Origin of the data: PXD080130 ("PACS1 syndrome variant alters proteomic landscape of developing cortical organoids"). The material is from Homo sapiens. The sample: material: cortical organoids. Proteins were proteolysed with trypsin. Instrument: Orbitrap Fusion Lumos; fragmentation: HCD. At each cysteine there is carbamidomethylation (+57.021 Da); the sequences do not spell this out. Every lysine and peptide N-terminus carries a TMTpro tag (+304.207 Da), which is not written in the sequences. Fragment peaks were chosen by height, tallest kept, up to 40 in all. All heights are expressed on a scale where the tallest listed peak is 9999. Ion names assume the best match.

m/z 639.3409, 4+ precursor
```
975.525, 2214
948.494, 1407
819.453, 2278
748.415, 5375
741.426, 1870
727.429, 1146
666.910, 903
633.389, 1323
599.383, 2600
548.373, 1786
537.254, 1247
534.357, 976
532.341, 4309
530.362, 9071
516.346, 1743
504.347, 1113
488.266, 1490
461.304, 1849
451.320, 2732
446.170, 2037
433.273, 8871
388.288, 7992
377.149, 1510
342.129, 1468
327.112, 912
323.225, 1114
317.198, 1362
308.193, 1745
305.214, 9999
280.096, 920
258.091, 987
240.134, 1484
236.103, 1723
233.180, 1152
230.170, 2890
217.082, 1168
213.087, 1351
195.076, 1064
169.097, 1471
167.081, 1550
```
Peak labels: y2 (280.096); cleaved tag (305.214); y3 (377.149); b1 (433.273); y4-H3PO4 (446.170); y6-H3PO4++ (488.266); a2 (504.347); b2 (532.341); y6++ (537.254); b3 (633.389); b8++ (741.426); b4 (748.415); b5 (819.453); b6 (948.494); y6-H3PO4 (975.525)
Candidates, best first:
  QVTDAETKPKS(ph)PCT (98%)
Modified residues: phosphorylation on S11; Calculated monoisotopic mass: 2553.3331 Da; Explained intensity: 47%; Bonds covered: 9 of 13; Protein: Mitotic checkpoint protein BUB3 (BUB3, O43684); Position in protein: 315-328; Species: Homo sapiens; Neutral mass: 2553.334 Da